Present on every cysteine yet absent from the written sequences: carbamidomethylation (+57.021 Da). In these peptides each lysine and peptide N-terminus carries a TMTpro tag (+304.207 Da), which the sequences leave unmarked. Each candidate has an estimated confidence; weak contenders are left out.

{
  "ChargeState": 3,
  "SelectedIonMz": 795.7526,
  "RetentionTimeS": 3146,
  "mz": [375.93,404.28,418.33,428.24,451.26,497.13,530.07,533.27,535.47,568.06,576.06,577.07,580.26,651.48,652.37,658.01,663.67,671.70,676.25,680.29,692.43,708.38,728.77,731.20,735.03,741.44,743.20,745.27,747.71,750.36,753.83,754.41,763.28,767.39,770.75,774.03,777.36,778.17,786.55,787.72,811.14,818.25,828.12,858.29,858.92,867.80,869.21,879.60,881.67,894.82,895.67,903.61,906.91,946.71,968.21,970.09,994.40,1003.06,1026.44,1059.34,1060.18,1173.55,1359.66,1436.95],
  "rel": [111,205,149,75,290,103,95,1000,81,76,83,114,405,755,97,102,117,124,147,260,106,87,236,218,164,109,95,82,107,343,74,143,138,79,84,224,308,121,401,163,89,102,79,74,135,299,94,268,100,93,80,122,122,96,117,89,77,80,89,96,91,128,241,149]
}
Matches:
1. DDPVTNLNN[Deamidated]AFEVAEK: 80%
2. DDPVTNLN[Deamidated]NAFEVAEK: 15%
Same sequence; the site is what is uncertain.
Source protein: Alpha-actinin-4 (Actn4, P57780)
Organism: Mus musculus
Observed mass: 2384.236 Da
Annotated peaks for the first candidate: y4++ at 375.93, y1 at 451.26, y2 at 580.26, y3 at 651.48, y3 M+1 at 652.37, y9++ at 663.67, b10++ at 680.29, b4 at 731.20, y4 at 750.36, b11++ at 753.83, y11++ at 777.36, b12++ at 818.25, y12++ at 828.12, b13-H2O++ at 858.92, b13++ at 867.80, y5 at 879.60, b14++ at 903.61, b15++ at 968.21, y6 at 1026.44, b7 at 1059.34, b8 at 1173.55, b10 at 1359.66

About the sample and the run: This one is from Mus musculus. Recorded for this sample: material: dermis. Digestion protease: trypsin. For these measurements the instrument was Orbitrap Fusion Lumos and fragmentation was done by CID. The fragment scans are low resolution (about ±0.5 m/z).